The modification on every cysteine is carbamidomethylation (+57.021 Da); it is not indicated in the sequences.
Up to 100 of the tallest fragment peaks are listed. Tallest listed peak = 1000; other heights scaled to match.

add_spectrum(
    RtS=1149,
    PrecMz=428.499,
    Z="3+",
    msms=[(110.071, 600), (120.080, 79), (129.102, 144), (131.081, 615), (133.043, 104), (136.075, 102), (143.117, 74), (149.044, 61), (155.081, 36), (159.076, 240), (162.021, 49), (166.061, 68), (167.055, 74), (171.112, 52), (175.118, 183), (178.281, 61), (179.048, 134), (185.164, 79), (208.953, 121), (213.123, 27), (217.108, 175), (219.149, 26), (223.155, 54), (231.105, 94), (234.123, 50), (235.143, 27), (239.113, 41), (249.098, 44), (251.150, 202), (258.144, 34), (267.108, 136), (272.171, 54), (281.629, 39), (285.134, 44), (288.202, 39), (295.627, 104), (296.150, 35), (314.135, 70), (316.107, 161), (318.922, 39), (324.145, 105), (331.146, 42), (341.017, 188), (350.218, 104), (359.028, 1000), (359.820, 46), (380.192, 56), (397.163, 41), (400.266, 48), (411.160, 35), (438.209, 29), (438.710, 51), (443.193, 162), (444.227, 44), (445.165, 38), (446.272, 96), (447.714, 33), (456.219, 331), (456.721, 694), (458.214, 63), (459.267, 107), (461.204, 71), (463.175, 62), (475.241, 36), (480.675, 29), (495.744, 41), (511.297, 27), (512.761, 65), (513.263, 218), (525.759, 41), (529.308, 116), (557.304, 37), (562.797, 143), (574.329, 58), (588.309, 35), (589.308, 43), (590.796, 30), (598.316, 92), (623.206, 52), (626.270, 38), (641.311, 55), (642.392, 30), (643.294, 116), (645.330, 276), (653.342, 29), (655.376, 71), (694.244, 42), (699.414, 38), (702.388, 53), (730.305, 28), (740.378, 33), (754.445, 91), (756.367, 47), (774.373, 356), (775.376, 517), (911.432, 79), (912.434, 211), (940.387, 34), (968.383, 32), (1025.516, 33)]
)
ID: HWHEACFHC - 0.95
Mods: only the fixed ones
Molecular formula: C56H70N18O14S2
Explained intensity: 18%
Cleavages seen: 7 of 8
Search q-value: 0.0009
Precursor neutral mass: 1282.475 Da
Specificity: one end was not made by the enzyme
Explained peaks: 110.071 = imm(H) | 120.080 = imm(F) | 133.043 = imm(C(cam)) | 179.048 = y1 | 231.105 = b3^2 | 295.627 = b4^2 | 296.150 = a2 | 316.107 = y2 | 324.145 = b2 | 331.146 = b5^2 | 411.160 = b6^2 | 443.193 = b3-H2O | 445.165 = y3-H2O | 461.204 = b3 | 463.175 = y3 | 480.675 = y7^2 | 623.206 = y4 | 694.244 = y5 | 940.387 = a7 | 968.383 = b7

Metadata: Organism(s): Homo sapiens. Recorded for this sample: strain: U2OS; material: cells; genotype: overexpression of TMEM55B-GFP; extract: GFP immunoprecipitation, gel bands. Digested with trypsin. Tandem mass spectra were obtained on Orbitrap Fusion Lumos by means of HCD fragmentation.